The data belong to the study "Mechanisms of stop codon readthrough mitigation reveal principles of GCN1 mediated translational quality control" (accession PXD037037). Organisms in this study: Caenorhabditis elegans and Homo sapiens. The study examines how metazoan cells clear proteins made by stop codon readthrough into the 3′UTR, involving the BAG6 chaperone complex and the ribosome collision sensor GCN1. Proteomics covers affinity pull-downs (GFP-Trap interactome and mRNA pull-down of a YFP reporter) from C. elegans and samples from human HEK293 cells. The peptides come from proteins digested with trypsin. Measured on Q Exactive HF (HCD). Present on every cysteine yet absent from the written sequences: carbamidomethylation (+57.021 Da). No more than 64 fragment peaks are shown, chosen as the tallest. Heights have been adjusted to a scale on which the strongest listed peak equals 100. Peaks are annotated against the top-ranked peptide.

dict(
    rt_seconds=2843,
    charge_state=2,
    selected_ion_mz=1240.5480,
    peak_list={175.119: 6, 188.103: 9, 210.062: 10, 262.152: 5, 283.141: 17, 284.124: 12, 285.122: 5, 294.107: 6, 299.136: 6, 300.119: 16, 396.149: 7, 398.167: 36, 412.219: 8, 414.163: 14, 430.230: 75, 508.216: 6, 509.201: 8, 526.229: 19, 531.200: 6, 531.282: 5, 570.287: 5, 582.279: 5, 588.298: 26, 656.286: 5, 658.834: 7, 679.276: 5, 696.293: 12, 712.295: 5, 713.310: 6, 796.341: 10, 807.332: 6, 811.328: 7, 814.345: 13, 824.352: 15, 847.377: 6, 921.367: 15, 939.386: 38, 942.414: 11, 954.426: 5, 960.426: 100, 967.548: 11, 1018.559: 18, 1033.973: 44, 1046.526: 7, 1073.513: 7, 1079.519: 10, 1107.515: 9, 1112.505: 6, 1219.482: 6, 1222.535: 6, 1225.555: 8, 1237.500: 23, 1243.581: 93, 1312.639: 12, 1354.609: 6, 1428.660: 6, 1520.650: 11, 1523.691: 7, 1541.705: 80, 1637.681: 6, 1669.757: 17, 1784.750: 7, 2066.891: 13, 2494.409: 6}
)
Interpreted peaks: y4 (430.23); y5 +T (531.28); y6 +G (588.30); y9 +GSD (847.38); y10 +P(ox) (960.43); y11 +L (1073.51); y13 +P(ox)G (1243.58); y15 +GQ (1428.66); y16 +P(ox) (1541.71); y18 +GA (1669.76); y22++ (1033.97); b4 (285.12); b5 +E (414.16); b8 +PGQ (696.29); b9 +D (811.33); b11 +GA (939.39); b14 +P(ox)GQ (1237.50); b17 +P(ox)GL (1520.65); y4-H2O (412.22); y6-H2O (570.29); y10-H2O (942.41); y12-H2O (1112.51); y13-H2O (1225.56); y14-NH3 (1354.61); y16-H2O (1523.69); b5-H2O (396.15); b8-NH3 (679.28); b11-H2O (921.37); b14-H2O (1219.48); internal-PGQ (283.14); internal-GEP (284.12); internal-P(ox)GQ (299.14); internal-P(ox)GE (300.12); internal-PGQD (398.17); internal-PGQDGA (526.23)
Likeliest peptide: GGP(ox)GEPGQDGAP(ox)GQP(ox)GLP(ox)GSDGTPGEK, likely